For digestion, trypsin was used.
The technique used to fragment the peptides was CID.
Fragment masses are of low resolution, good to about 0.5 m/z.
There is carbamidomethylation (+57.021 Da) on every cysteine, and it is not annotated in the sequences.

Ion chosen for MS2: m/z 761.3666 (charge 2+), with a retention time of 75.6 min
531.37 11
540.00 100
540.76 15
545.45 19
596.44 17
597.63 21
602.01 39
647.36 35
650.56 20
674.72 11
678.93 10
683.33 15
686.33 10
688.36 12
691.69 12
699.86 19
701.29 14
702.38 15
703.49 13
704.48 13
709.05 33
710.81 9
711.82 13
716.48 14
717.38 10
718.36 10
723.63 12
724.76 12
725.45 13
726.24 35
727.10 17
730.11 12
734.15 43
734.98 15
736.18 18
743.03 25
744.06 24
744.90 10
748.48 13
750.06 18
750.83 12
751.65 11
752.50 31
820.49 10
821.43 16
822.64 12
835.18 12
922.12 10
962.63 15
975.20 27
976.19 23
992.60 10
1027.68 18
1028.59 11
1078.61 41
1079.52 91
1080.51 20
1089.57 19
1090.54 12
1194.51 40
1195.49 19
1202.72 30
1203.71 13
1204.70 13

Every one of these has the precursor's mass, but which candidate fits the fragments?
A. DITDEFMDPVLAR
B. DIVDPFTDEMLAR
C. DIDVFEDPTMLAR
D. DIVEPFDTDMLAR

The answer is B.

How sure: 0.99
Fragment annotation:
mz,ion
540.00,b5+ or y9++
647.36,y11++
734.15,y6+
734.98,y6+ M+1
752.50,p-H2O++
835.18,y7+
1079.52,y9+
1080.51,y9+ M+1
1194.51,y10+
1195.49,y10+ M+1